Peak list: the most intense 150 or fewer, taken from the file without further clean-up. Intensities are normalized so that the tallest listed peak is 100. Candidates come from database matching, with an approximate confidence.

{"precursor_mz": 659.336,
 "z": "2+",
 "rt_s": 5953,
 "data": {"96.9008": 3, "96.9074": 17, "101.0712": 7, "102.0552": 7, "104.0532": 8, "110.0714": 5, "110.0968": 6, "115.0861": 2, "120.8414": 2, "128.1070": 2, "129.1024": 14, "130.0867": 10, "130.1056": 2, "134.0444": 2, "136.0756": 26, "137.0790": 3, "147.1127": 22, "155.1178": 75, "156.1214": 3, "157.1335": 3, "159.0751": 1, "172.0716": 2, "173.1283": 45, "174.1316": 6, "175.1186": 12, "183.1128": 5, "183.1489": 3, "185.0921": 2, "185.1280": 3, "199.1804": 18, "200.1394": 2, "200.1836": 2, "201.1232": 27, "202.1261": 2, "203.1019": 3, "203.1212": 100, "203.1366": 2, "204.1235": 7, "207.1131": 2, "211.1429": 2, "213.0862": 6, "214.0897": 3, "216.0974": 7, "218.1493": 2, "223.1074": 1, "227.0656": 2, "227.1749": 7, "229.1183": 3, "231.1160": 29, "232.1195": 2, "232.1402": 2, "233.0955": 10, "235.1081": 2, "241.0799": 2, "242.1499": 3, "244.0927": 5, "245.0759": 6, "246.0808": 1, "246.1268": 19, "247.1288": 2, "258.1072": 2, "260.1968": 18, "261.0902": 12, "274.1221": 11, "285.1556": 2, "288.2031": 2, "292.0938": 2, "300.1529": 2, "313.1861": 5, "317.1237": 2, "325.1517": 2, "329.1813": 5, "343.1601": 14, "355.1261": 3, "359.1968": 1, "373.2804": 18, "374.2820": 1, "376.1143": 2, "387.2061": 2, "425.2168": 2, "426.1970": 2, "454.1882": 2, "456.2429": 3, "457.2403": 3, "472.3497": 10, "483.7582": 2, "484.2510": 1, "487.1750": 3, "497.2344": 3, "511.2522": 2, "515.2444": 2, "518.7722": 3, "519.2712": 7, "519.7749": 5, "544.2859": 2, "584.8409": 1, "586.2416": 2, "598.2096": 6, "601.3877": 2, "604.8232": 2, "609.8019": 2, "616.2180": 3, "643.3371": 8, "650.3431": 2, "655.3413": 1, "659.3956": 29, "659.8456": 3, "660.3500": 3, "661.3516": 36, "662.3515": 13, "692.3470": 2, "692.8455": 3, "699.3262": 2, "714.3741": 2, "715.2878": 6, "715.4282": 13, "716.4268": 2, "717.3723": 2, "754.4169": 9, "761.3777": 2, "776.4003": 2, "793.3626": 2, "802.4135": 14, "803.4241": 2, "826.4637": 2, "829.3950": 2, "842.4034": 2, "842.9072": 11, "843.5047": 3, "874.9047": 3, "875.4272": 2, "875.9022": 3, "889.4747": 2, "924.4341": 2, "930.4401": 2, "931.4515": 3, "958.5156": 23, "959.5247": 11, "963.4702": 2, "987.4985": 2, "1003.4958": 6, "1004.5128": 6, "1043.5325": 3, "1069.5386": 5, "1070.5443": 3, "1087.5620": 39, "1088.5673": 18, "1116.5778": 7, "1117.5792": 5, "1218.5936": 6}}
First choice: VMEDQNEVLLK 90%
Elemental formula: C56H96N14O20S
Calculated monoisotopic mass: 1316.6646 Da
Bonds covered: 9 of 10
Observed mass: 1316.657 Da
Order taken from the database: D4-Q5
Fragment matches:
y1	147.1127
y2	260.1968
y3	373.2804
y4	472.3497
y5	601.3877
y6	715.4282
y8	958.5156
y9	1087.5620
y9^2	544.2859
y10	1218.5936
y10^2	609.8019
b2	231.1160
y1-18	129.1024
y1-17	130.0867
y7-17	826.4637
a2	203.1212
internal NEV-18	325.1517
internal NEV	343.1601
internal MED	376.1143
internal NEVL	456.2429
internal EDQN	487.1750
Q immonium	101.0712
E immonium	102.0552
M immonium	104.0532
y1-18 13C	130.1056
a2 13C	204.1235
b2 13C	232.1195
y3 13C	374.2820
y6 13C	716.4268
y8 13C	959.5247
y9 13C	1088.5673

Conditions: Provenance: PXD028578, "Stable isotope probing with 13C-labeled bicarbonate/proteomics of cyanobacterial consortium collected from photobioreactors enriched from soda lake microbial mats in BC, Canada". Cleavage enzyme: trypsin. MS2 spectra: HCD, acquired on Q Exactive.